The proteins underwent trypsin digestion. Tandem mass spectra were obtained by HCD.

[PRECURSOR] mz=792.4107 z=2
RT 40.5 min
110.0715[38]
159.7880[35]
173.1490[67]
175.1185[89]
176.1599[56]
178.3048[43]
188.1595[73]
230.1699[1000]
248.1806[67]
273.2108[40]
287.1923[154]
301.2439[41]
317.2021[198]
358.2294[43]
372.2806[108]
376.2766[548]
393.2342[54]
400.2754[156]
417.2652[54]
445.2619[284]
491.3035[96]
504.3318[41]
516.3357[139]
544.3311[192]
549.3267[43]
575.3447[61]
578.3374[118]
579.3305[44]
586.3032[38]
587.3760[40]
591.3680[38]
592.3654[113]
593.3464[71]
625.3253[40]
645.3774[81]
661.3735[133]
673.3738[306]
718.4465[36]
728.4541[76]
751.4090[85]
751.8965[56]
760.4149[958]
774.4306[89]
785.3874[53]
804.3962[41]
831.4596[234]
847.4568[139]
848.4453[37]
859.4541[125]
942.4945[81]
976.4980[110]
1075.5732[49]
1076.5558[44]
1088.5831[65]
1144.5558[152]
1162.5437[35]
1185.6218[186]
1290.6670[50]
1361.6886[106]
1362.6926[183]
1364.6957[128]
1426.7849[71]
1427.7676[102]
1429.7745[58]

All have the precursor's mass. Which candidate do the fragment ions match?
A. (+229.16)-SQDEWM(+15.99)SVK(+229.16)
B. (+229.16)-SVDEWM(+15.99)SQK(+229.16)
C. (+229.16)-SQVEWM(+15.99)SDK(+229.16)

Pick C, (+229.16)-SQVEWM(+15.99)SDK(+229.16).

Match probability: 99%
Assigned peaks: 230.17 [intact tag]; 317.20 [b1]; 376.28 [y1]; 417.27 [a2]; 445.26 [b2]; 491.30 [y2]; 516.34 [a3]; 544.33 [b3]; 578.34 [y3]; 645.38 [a4]; 661.37 [y4-CH4SO]; 673.37 [b4]; 760.41 [p-CH4SO 2+]; 831.46 [a5]; 847.46 [y5-CH4SO]; 859.45 [b5]; 942.49 [b6-CH4SO]; 976.50 [y6-CH4SO]; 1144.56 [b8-CH4SO]